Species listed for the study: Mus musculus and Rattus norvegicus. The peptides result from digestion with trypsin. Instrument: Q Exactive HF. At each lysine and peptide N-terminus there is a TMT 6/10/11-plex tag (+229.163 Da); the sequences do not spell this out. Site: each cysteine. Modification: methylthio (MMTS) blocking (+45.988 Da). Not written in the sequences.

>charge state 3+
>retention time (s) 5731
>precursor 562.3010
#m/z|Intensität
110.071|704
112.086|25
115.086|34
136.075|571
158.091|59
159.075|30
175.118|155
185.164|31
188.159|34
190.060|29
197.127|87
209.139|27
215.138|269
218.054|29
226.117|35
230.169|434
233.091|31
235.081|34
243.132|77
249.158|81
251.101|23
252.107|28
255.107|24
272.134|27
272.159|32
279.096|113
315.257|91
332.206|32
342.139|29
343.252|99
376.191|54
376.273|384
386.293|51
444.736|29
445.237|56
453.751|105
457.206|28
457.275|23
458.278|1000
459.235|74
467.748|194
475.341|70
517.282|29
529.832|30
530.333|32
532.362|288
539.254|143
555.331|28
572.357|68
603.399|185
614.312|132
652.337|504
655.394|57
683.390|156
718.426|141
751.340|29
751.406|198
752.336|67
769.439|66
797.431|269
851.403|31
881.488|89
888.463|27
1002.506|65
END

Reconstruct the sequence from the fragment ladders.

With a charge of 3+, the precursor at m/z 562.3010 amounts to 1683.881 Da as a neutral molecule.

y ions in order from the C-terminus, measured from water plus a proton (19.018):
y1 175.118: +156.100 = R
y3 376.191: +201.073 = possibly N + S (order not shown)
y4 539.254: +163.063 = Y
y5 652.337: +113.083 = L/I
y6 751.406: +99.069 = V
y7 888.463: +137.057 = H
y8 1002.506: +114.043 = N
Difference between MH+ and the last y ion: 682.38 = a stretch of undetermined residues

b series, N-terminal residue first, counted from a proton (1.007):
b1 343.252: +342.245 = L/I with the terminal +229.16
b2 458.278: +115.026 = D
b3 555.331: +97.053 = P
b4 683.390: +128.059 = Q
b5 797.431: +114.041 = N

So far the sequence reads LDPQNHVLY[gap 201.073]R, with masses in place of the unread parts. I and L are not distinguished.

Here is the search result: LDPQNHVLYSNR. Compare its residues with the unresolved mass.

- SN: calculated 201.075, observed 201.073
The peptide's calculated mass is 1683.890 Da.

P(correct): 99%
Explained peaks: 110.071 -> imm(H) | 112.086 -> imm(R-NH3) | 136.075 -> imm(Y) | 158.091 -> y1-NH3 | 175.118 -> y1 | 226.117 -> internal PQ | 230.169 -> cleaved tag | 233.091 -> internal YS-H2O | 251.101 -> internal YS | 252.107 -> internal NH | 272.134 -> y2-NH3 | 315.257 -> a1 | 343.252 -> b1 | 376.191 -> y3 | 444.736 -> y7^2 | 458.278 -> b2 | 459.235 -> b6-NH3^2 | 467.748 -> b6^2 | 517.282 -> b7^2 | 539.254 -> y4 | 555.331 -> b3 | 614.312 -> y10^2 | 652.337 -> y5 | 655.394 -> a4 | 683.390 -> b4 | 751.406 -> y6 | 769.439 -> a5 | 797.431 -> b5 | 888.463 -> y7 | 1002.506 -> y8